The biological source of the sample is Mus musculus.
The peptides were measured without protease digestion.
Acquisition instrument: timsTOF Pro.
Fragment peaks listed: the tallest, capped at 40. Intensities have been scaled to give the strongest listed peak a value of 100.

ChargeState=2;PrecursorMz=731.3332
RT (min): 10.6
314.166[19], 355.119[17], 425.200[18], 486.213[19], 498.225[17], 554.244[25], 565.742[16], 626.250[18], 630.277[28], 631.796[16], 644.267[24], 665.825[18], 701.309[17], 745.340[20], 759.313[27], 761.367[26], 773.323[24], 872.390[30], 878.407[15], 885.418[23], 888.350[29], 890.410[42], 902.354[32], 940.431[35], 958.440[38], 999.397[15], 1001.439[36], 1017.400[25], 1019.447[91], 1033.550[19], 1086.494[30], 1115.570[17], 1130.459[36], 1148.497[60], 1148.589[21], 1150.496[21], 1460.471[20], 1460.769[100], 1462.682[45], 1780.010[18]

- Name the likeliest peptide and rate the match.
  1. EALEEEKEQEDL (99%)

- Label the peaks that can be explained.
  761.37 is y_6 | 890.41 is y_7 | 1019.45 is y_8 | 1148.50 is y_9 | 314.17 is b_3 | 701.31 is b_6 | 958.44 is b_8 | 1086.49 is b_9 | 486.21 is y_4-H2O | 872.39 is y_7-H2O | 1001.44 is y_8-H2O | 565.74 is y_9-H2O 2+ | 425.20 is b_4-H2O | 554.24 is b_5-H2O | 940.43 is b_8-H2O

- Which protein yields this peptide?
  Brevican core protein (Bcan, Q61361), residues 458 to 469.

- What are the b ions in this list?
  b3, b6, b8 and b9.

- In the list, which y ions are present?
  y6, y7, y8 and y9.

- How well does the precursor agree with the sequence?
  The calculated m/z comes out at 731.3332, for an error of 0.0 ppm.